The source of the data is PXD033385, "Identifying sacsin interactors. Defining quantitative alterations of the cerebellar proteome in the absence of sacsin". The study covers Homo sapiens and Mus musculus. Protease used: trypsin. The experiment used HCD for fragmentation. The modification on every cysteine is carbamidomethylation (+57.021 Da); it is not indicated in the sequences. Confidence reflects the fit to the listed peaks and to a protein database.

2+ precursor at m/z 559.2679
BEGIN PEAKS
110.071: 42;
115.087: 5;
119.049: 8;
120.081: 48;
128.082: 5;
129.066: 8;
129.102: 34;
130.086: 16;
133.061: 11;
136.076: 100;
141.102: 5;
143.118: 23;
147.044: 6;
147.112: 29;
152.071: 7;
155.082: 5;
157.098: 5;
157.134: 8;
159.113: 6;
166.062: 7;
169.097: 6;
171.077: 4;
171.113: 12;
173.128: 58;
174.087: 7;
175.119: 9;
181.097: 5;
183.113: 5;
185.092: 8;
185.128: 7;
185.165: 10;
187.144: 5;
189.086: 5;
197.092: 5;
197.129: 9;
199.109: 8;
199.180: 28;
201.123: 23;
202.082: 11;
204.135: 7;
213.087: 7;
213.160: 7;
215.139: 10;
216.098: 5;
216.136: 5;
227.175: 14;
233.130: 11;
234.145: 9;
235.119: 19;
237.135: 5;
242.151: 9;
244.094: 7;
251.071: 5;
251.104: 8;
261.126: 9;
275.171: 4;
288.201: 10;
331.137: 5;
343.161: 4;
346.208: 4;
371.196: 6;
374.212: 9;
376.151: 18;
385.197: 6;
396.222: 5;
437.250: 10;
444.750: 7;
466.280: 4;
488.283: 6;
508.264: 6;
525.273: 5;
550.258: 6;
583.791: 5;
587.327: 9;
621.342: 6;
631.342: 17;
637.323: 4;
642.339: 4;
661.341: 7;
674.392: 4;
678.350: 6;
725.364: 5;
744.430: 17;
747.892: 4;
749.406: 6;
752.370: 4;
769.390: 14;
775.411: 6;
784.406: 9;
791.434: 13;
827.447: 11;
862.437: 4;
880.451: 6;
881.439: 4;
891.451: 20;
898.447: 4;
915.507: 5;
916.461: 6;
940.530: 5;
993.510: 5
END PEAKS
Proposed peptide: NSFPFFGSSK
Estimated probability: 98%
Also possible: none found
Mods: none | Theoretical neutral mass: 1116.5240 Da | Precursor error: -2.5 ppm | Bonds covered: 5 of 9 | Source protein: Rapamycin-insensitive companion of mTOR (Rictor, Q6QI06) | Protein positions: 1083-1092 | Organism: Mus musculus | Precursor neutral mass: 1116.521 Da | Residues the ladder does not order: N1-S2, P4-F5, F6-S8
Fragment annotation:
mz,ion
120.081,imm F
129.102,y1-H2O
130.086,y1-NH3
147.112,y1
174.087,a2
202.082,b2
216.136,y2-H2O
234.145,y2
331.137,b3-H2O
385.197,y7^2
525.273,y5
550.258,precursor-H2O^2
752.370,y7-NH3
769.390,y7
898.447,y8-H2O
916.461,y8